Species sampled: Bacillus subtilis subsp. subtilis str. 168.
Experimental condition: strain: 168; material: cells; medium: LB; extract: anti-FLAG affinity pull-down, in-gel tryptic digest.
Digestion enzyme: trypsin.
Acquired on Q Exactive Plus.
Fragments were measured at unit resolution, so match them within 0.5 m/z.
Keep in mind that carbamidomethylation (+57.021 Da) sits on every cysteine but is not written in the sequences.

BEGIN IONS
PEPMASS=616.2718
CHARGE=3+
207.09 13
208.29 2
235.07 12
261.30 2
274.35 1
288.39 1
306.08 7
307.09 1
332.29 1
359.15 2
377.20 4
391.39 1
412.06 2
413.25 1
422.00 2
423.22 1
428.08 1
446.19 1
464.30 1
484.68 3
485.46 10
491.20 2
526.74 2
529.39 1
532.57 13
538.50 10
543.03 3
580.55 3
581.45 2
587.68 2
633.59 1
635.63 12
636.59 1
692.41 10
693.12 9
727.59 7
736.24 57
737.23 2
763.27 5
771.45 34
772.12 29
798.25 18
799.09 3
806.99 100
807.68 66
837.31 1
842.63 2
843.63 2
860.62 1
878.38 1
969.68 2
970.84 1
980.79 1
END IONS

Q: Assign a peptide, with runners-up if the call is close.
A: SFAASNGQDFGMKDTDR (99%)

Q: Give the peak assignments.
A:
m/z 207.09: a2
m/z 235.07: b2
m/z 306.08: b3
m/z 377.20: b4
m/z 485.46: y8++
m/z 538.50: y15+++
m/z 543.03: y9++
m/z 635.63: y11++
m/z 692.41: y12++
m/z 736.24: y13++
m/z 763.27: b8
m/z 771.45: y14++
m/z 798.25: y15-NH3++ or y15-H2O++
m/z 806.99: y15++

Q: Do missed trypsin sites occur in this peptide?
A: 1; cleavage was missed after K13.